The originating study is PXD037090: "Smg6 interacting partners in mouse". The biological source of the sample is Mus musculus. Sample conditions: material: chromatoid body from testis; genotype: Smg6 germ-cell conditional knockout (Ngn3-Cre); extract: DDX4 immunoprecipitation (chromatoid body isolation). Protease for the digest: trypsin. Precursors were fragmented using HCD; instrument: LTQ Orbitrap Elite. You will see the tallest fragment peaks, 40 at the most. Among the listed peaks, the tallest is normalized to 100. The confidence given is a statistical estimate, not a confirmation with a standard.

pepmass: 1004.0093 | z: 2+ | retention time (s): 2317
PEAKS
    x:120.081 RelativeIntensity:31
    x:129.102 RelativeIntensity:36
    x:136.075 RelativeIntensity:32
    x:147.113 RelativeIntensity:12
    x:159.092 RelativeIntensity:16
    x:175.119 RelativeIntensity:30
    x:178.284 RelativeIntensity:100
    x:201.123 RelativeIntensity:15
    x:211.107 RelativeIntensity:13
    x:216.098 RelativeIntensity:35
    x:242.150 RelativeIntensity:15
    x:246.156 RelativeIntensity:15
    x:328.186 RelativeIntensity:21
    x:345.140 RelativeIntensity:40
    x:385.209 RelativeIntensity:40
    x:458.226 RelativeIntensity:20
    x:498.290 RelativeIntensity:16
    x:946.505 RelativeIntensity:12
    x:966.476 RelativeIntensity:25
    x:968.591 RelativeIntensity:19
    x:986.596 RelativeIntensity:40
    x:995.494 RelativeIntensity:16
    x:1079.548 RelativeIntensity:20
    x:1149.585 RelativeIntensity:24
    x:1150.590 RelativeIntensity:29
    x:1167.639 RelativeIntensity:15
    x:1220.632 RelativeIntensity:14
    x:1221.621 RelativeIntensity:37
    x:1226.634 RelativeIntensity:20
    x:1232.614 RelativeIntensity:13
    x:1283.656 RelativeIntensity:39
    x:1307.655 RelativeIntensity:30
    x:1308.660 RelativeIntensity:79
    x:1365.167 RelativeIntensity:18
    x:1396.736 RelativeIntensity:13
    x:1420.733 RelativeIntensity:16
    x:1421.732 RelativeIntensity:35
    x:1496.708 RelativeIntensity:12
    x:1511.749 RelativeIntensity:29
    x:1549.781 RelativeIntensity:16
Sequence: SQELQISAGFQ(+0.98)ELSLAER
Estimated confidence: moderate, 65%
Lower-ranked matches: SQELQ(+0.98)ISAGFQELSLAER (very low, 5%)
Measured neutral mass: 2006.004 Da
Marked peaks (best match): y(1) (175.12), y(10) (1150.59), y(11) (1221.62), y(12) (1308.66), y(13) (1421.73), y(14) (1549.78), b(2) (216.10), b(3) (345.14), b(4) (458.23), prec-NH3++ (995.49), Imm-F (120.08)